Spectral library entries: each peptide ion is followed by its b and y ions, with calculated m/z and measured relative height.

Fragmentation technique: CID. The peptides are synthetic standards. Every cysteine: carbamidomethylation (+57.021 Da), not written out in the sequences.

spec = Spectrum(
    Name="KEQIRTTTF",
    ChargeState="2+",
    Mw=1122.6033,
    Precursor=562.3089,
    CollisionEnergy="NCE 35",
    m_z=[166.086,250.147,258.145,267.134,328.198,368.182,369.711,378.722,386.203,429.246,469.229,479.769,498.261,499.287,625.330,655.389,738.414,756.436,857.484,866.473,958.532,995.516],
    intensity=[3,1,8,13,1,6,3,3,3,12,2,52,2,7,33,12,30,6,8,80,3,100],
    ion=["y1","b4++","b2","y2","b5++","y3","y6++","b6++","b3","b7++","y4","b8++","y8++","b4","y5","b5","y6","b6","b7","y7","b8","y8"]
)

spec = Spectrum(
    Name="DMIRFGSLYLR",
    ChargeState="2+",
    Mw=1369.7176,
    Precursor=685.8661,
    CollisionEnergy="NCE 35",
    m_z=[247.075,288.203,326.195,332.168,360.159,404.195,428.240,451.266,460.737,506.290,516.260,542.268,562.832,564.350,598.810,628.353,651.382,663.328,708.404,720.350,807.382,855.472,920.466,1011.573,1083.529,1124.657,1196.613],
    intensity=[1,1,1,1,1,1,1,1,1,1,3,1,3,1,1,100,2,3,7,1,1,15,5,1,7,1,7],
    ion=["b2","y2","y5++","b5++","b3","b7++","y7++","y3","b8++","y8++","b4","b9++","y9++","y4","b10++","y10++","y5","b5","y6","b6","b7","y7","b8","y8","b9","y9","b10"]
)

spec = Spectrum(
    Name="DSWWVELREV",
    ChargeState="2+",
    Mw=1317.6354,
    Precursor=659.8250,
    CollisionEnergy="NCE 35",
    m_z=[203.066,247.129,323.182,389.146,403.230,465.756,516.314,536.764,558.795,575.225,601.285,645.357,674.293,744.425,803.336,916.420,930.504,1072.521,1116.584,1201.564,1203.616],
    intensity=[1,11,1,19,48,2,36,45,50,42,100,90,26,81,22,29,60,68,2,21,1],
    ion=["b2","y2","y5++","b3","y3","y7++","y4","b8++","y8++","b4","b9++","y5","b5","y6","b6","b7","y7","b8","y8","b9","y9"]
)

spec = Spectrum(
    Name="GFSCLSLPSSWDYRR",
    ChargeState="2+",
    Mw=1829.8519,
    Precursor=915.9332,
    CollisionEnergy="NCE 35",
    m_z=[292.129,331.220,452.160,485.230,494.283,533.757,565.244,590.299,609.310,633.815,652.276,690.357,765.360,770.372,795.390,813.888,862.413,882.422,887.422,949.445,969.454,1036.477,1066.506,1179.591,1222.556,1266.623,1337.583,1379.707,1500.646,1539.737,1656.748],
    intensity=[4,1,10,2,100,19,5,13,7,35,5,16,14,21,7,20,5,5,7,2,4,3,36,6,1,6,21,2,1,1,29],
    ion=["b3","y2","b4","y7++","y3","y8++","b5","y9++","y4","y10++","b6","y11++","b7","y12++","y5","y13++","b8","y6","y14++","b9","y7","b10","y8","y9","b11","y10","b12","y11","b13","y12","b14"]
)

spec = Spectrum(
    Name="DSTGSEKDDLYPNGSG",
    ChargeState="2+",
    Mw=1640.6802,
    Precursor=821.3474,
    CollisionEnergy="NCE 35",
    m_z=[304.114,334.136,431.188,448.167,468.183,533.246,577.210,594.252,597.767,606.257,641.283,669.794,705.305,707.336,711.805,720.318,740.315,763.834,783.831,935.359,937.390,1048.443,1065.485,1194.527,1211.506,1281.559,1308.559,1338.581,1422.602],
    intensity=[1,1,50,1,1,1,3,23,1,1,1,1,2,3,4,4,6,2,18,2,2,24,2,3,100,1,1,1,1],
    ion=["b3","y4","y5","b5","b9++","y10++","b6","y6","y11++","b11++","y12++","y13++","b7","y7","b13++","y14++","b14++","y15++","b15++","b9","y9","b10","y10","y11","b11","y12","b12","y13","b13"]
)

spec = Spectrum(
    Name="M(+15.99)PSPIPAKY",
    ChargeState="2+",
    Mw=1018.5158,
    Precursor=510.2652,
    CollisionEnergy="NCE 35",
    m_z=[182.081,239.637,245.095,296.179,310.176,332.127,344.705,381.213,388.221,419.728,429.180,436.747,478.266,542.264,591.350,639.317,688.403,710.354,775.435,838.449,872.488],
    intensity=[14,1,21,3,15,8,1,3,8,27,11,1,100,40,2,2,24,39,16,16,3],
    ion=["y1","y4++","b2","y5++","y2","b3","y6++","y3","y7++","b8++","b4","y8++","y4","b5","y5","b6","y6","b7","y7","b8","y8"]
)

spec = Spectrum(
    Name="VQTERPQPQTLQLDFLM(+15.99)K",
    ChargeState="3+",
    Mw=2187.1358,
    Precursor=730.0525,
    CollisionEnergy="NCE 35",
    m_z=[228.134,294.148,307.666,329.182,335.167,356.193,407.232,420.222,455.739,458.225,468.749,512.281,532.778,554.301,562.805,583.302,614.326,626.834,639.844,669.328,675.360,703.873,711.378,739.390,760.415,782.412,787.916,817.928,839.437,865.967,891.463,910.470,930.488,936.490,948.005,981.012,1021.522,1023.554,1045.041,1064.548,1124.602,1165.596,1252.661,1278.680,1349.713,1406.739,1634.850],
    intensity=[6,3,1,1,1,1,4,3,4,1,1,3,7,11,2,12,7,1,19,22,28,25,2,1,17,23,8,9,22,4,4,26,10,1,5,100,9,9,1,3,9,2,1,2,2,1,1],
    ion=["b2","y2","b5++","b3","y5++","b6++","y3","b7++","y7++","b4","b8++","y8++","b9++","y4","y9++","b10++","b5","y10++","b11++","y5","y11++","b12++","b6","y12++","b13++","y6","y13++","b14++","b7","y14++","b15++","y7","y15++","b8","b16++","y16++","b17++","y8","y17++","b9","y9","b10","y10","b11","y11","b12","b14"]
)

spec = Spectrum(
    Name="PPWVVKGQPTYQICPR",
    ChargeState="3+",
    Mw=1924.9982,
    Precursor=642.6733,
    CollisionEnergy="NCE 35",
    m_z=[195.113,272.172,273.147,337.176,354.216,381.192,418.708,432.202,446.756,469.232,480.261,495.282,517.758,545.286,579.329,610.298,627.338,673.345,674.346,691.367,707.424,723.880,747.909,764.445,773.414,827.924,836.408,866.454,876.451,892.504,914.980,937.456,989.557,1034.509,1090.604,1162.567,1219.589,1347.684,1381.726,1446.752],
    intensity=[2,5,1,1,1,4,1,18,1,2,9,6,39,33,23,100,11,36,18,7,10,8,6,9,19,4,37,41,4,23,33,10,1,30,1,1,5,1,1,1],
    ion=["b2","y2","y4++","y5++","b6++","b3","y6++","y3","b8++","y7++","b4","b9++","y8++","y4","b5","y10++","b11++","y5","y11++","b12++","b6","y12++","b13++","b7","y13++","b14++","y6","y14++","b15++","b8","y15++","y7","b9","y8","b10","y9","y10","y11","b12","y12"]
)

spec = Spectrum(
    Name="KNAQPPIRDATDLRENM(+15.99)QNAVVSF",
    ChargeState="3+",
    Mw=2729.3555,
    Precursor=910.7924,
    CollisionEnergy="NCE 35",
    m_z=[253.118,270.150,314.182,352.187,375.219,442.241,451.255,453.269,510.783,522.292,539.294,546.301,596.825,636.335,636.346,654.339,710.881,712.354,749.430,764.394,769.867,788.931,820.391,853.453,855.909,911.429,913.423,983.992,991.473,1020.559,1025.472,1048.016,1048.021,1091.596,1096.542,1105.043,1140.561,1145.068,1154.515,1190.095,1192.643,1209.098,1239.630,1244.616,1283.146,1301.638,1307.670,1310.616,1420.754,1423.700,1538.727,1639.774,1705.898,1710.812,1819.941,1825.839],
    intensity=[1,1,1,2,1,1,1,1,5,1,1,1,1,1,1,17,1,1,3,2,1,14,1,4,87,1,1,5,1,4,1,7,7,1,3,9,37,27,1,100,3,3,59,8,1,24,6,1,1,8,1,1,1,1,1,1],
    ion=["y2","b5++","b3","y3","b7++","b4","y4","b8++","b9++","y5","b5","b10++","b11++","y6","b6","b12++","b13++","y12++","b7","y7","y13++","b14++","y14++","b15++","y15++","y8","y16++","b17++","y17++","b9","y9","y18++","b18++","b10","y19++","b19++","b20++","y20++","y10","b21++","b11","y21++","b22++","y22++","b23++","y23++","b12","y11","b13","y12","y13","y14","b15","y15","b16","y16"]
)

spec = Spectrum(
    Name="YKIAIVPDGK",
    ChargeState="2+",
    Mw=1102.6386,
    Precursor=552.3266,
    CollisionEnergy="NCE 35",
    m_z=[204.134,258.145,292.166,319.161,405.250,406.747,416.214,470.795,476.287,515.282,589.371,628.366,688.439,699.404,785.492,812.488,900.519,940.583,957.540],
    intensity=[12,1,40,1,22,1,26,7,11,26,20,17,24,53,1,100,28,1,1],
    ion=["y2","y5++","b2","y3","b3","y8++","y4","y9++","b4","y5","b5","y6","b6","y7","b7","y8","b8","y9","b9"]
)

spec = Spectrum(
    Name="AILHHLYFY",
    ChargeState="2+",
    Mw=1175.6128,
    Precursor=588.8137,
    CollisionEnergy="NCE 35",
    m_z=[182.081,185.128,286.669,298.213,329.150,343.211,424.742,435.271,440.211,492.213,496.753,498.277,553.295,572.330,605.297,685.414,742.356,848.478,879.415,992.499,995.546,1105.583],
    intensity=[5,1,1,1,47,1,31,2,1,6,9,100,1,6,1,25,3,76,6,8,16,1],
    ion=["y1","b2","b5++","b3","y2","b6++","b7++","b4","y6++","y3","y7++","b8++","y8++","b5","y4","b6","y5","b7","y6","y7","b8","y8"]
)

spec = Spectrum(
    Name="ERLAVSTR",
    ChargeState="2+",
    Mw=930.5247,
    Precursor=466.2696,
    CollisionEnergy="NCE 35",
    m_z=[175.119,267.156,276.167,285.174,286.151,323.698,363.199,379.214,399.235,401.748,462.267,470.272,533.304,569.341,646.388,656.373,757.420,802.489],
    intensity=[11,1,2,1,8,1,14,1,2,100,3,1,14,10,28,5,10,1],
    ion=["y1","y5++","y2","b5++","b2","y6++","y3","b7++","b3","y7++","y4","b4","y5","b5","y6","b6","b7","y7"]
)

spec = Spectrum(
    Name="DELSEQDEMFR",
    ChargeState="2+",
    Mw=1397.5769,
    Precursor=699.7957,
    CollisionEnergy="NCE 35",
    m_z=[245.077,322.187,349.152,358.161,413.182,445.193,453.228,477.703,521.219,574.235,577.761,582.270,642.282,697.297,702.294,817.321,825.356,946.364,954.399,1041.431,1077.404,1154.515,1224.473],
    intensity=[32,22,1,25,1,13,30,2,3,7,84,28,3,1,1,8,50,13,42,100,14,19,10],
    ion=["b2","y2","y5++","b3","y6++","b4","y3","y7++","y8++","b5","y9++","y4","y10++","y5","b6","b7","y6","b8","y7","y8","b9","y9","b10"]
)